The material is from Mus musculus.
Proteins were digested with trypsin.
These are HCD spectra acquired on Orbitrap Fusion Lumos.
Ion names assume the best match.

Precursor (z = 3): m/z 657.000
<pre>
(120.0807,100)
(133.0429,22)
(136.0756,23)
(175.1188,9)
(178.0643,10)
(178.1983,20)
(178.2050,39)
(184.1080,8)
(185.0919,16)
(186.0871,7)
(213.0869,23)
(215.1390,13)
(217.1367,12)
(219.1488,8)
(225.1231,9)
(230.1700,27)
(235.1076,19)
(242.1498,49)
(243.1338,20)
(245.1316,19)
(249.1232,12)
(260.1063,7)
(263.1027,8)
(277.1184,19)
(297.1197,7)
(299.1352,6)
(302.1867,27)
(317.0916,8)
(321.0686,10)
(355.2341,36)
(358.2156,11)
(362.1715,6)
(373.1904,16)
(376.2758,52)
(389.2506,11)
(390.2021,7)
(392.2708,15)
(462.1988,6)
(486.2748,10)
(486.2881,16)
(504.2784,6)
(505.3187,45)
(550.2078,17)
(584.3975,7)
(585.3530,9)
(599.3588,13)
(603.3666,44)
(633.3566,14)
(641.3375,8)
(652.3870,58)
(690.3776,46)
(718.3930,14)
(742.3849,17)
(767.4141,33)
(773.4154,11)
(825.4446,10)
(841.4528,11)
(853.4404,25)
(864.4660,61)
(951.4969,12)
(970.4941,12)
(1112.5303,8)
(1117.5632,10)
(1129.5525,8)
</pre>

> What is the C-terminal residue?
Lysine (K).

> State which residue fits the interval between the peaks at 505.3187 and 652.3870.
Taking the difference yields 147.0683, in agreement with phenylalanine (F), residue mass 147.0684.

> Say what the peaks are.
y1: 376.2758
y2: 505.3187
y3: 652.3870
y4: 767.4141
y5: 864.4660
y6: 951.4969
b2: 242.1498
b3: 355.2341
b4: 486.2748
b5: 599.3588
b2-NH3: 225.1231
internal LMI: 358.2156
internal QLM: 373.1904
imm. F: 120.0807
imm. C(cam): 133.0429
whole tag: 230.1700

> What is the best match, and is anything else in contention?
IQLMIVC[Carbamidomethyl]C[Carbamidomethyl]SPDFEK[TMT6plex]
Reliability: 0.99

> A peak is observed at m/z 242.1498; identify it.
Ion b2 is the peak at m/z 242.1498: the first 2 residues (IQ), charge 1+.

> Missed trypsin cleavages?
The peptide contains none.